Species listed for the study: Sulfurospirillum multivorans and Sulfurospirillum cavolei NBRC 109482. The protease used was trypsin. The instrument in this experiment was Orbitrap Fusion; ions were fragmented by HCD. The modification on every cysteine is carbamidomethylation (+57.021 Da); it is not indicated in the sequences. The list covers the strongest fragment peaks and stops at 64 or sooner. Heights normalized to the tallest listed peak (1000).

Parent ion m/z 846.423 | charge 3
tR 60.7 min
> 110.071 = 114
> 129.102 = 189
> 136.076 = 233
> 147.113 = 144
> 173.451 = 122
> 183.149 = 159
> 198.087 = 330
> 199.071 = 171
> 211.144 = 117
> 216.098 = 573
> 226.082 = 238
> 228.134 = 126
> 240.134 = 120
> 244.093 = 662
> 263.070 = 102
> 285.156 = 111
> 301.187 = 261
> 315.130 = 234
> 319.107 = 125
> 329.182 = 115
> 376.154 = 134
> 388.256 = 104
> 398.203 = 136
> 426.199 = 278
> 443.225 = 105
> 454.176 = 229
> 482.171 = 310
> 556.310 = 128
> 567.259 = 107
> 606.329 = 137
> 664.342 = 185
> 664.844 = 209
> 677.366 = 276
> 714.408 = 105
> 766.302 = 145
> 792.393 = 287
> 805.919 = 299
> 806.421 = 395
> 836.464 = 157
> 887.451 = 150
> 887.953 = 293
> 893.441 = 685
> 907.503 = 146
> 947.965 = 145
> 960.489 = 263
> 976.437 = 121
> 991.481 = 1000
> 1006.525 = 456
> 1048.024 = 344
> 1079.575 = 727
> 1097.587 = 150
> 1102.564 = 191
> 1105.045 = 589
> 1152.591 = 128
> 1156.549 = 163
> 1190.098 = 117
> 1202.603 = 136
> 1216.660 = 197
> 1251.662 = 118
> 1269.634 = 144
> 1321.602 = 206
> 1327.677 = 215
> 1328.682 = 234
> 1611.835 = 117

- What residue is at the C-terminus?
  Lysine (K).

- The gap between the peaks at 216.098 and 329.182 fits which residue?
  They sit 113.084 apart, and that matches leucine or isoleucine (L/I) (residue mass 113.084).

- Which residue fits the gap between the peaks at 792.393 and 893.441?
  Measured gap 101.048 versus residue mass 101.048: a match to threonine (T).

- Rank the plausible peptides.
  ASGLNISYDRDEPIITDASMQIK
Assignment confidence: 0.99

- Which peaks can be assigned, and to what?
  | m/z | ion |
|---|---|
| 147.113 | y(1) +K |
| 388.256 | y(3) +QI |
| 606.329 | y(5) +SM |
| 677.366 | y(6) +A |
| 792.393 | y(7) +D |
| 893.441 | y(8) +T |
| 1006.525 | y(9) +I |
| 1216.660 | y(11) +PI |
| 947.965 | y(16)^2+ |
| 991.481 | y(17)^2+ +S |
| 1048.024 | y(18)^2+ +I |
| 1105.045 | y(19)^2+ +N |
| 1190.098 | y(21)^2+ +GL |
| 216.098 | b(3) +ASG |
| 329.182 | b(4) +L |
| 443.225 | b(5) +N |
| 556.310 | b(6) +I |
| 1321.602 | b(12) |
| 129.102 | y(1)-H2O |
| 1328.682 | y(12)-NH3 |
| 664.844 | y(12)-NH3^2+ |
| 1152.591 | y(20)-H2O^2+ |
| 198.087 | b(3)-H2O |
| 426.199 | b(5)-NH3 |
| 301.187 | a(4) |
| 183.149 | internal PI-CO |
| 211.144 | internal PI |
| 228.134 | internal LN |
| 285.156 | internal GLN |
| 136.076 | Imm-Y |